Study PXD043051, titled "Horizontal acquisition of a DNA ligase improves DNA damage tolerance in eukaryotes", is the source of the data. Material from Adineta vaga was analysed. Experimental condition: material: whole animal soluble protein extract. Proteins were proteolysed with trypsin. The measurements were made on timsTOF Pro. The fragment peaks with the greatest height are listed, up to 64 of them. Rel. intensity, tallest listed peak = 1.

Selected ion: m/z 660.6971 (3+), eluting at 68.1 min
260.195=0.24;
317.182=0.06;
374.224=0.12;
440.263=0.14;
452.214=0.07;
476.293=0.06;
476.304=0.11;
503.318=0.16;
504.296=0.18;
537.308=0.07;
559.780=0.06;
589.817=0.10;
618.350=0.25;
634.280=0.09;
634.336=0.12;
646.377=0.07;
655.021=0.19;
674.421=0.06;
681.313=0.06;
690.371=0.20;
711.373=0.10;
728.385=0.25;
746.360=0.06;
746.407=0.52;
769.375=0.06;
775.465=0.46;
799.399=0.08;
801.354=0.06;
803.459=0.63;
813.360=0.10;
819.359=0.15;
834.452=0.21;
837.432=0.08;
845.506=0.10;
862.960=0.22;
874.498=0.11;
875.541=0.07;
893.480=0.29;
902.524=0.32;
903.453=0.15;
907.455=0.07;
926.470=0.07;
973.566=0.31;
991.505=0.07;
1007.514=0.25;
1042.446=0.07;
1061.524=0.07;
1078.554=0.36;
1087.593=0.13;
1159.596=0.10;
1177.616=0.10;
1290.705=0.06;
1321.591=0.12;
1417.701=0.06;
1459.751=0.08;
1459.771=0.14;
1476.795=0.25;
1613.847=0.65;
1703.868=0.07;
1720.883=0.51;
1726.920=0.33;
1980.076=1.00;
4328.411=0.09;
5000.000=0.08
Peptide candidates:
1. GPVLHWLVANFQDKDLK | almost certain, 99%
Modified residues: none | Elemental formula: C93H142N24O24 | Monoisotopic mass: 1979.0629 Da | Explained intensity: 69% | Bond coverage: 12 of 16 | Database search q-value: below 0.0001 | Order not fixed by the main ion series: G1-V3, K14-D15, L16-K17
Fragment annotation: 260.20 = y2; 503.32 = y4; 504.30 = b5; 618.35 = y5; 655.02 = prec-NH3^3; 690.37 = b6; 728.39 = y6-H2O; 746.41 = y6; 775.47 = a7; 803.46 = b7; 893.48 = y7; 902.52 = b8; 973.57 = b9; 1007.51 = y8; 1061.52 = y9-NH3; 1078.55 = y9; 1087.59 = b10; 1159.60 = y10-H2O; 1177.62 = y10; 1290.71 = y11; 1459.75 = b13-H2O; 1476.80 = y12; 1613.85 = y13; 1703.87 = b15-NH3; 1720.88 = b15; 1726.92 = y14; 1980.08 = prec